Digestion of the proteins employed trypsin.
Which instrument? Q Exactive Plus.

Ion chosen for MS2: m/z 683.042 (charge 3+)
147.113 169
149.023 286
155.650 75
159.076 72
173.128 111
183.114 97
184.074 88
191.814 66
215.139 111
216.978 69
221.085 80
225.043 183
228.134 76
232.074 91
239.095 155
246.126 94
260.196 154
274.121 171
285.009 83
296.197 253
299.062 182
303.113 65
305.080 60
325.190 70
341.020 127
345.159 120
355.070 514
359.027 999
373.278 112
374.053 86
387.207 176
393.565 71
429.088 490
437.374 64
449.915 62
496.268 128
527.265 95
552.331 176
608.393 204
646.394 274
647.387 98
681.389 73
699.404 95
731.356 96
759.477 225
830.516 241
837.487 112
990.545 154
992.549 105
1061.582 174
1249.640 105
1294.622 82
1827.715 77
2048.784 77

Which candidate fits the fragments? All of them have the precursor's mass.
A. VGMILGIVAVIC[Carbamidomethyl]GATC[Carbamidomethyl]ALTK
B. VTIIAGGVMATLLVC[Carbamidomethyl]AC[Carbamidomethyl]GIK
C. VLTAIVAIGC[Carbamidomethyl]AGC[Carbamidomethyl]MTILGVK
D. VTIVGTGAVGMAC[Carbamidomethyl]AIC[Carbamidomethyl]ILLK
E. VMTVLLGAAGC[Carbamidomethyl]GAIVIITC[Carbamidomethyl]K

D

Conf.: 99%
Explained peaks:
- y1, 147.113
- a2, 173.128
- b2-18, 183.114
- int GAV, 228.134
- y2, 260.196
- b3-18, 296.197
- int AC[Carbamidomethyl]A, 303.113
- int C[Carbamidomethyl]AI, 345.159
- y3, 373.278
- int IC[Carbamidomethyl]I, 387.207
- y5, 646.394
- b8-18, 681.389
- b8, 699.404
- y6, 759.477
- y7, 830.516
- b10-18, 837.487
- y8, 990.545
- y9, 1061.582
- y11, 1249.640